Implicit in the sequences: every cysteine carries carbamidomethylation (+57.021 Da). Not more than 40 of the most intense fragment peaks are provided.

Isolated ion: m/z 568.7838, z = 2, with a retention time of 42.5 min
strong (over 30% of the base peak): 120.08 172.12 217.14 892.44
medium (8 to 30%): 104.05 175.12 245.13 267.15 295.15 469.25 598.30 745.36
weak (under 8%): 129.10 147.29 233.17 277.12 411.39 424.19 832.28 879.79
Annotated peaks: 217.14 a2 | 892.44 y6 | 120.08 Imm-F | 745.36 y5 | 245.13 b2 | 104.05 Imm-M | 598.30 y4 | 175.12 y1 | 267.15 int(FF-28) | 469.25 y3 | 295.15 int(FF) | 277.12 int(FE) | 424.19 int(FFE)
Likeliest peptide: MIFFEFFR
Estimated probability: 0.99
Modified residues: none | Elemental formula: C58H77N11O11S | Calculated mass: 1135.5525 Da | Explained intensity: 83% | Backbone bonds with an ion: 5 of 7 | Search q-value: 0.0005 | Protein match: Uncharacterized protein (H312_01885, A0A059F0T1) | Precursor neutral mass: 1135.553 Da

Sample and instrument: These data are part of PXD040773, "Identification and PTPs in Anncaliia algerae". The sample analysed here came from Anncaliia algerae. Conditions of this sample: material: purified polar tubes from germinated spores; extract: sequential extract: 2.5% SDS, then 2.5% SDS with 100 mM DTT. The protease used was trypsin. Acquisition details: instrument Q Exactive HF, fragmentation HCD.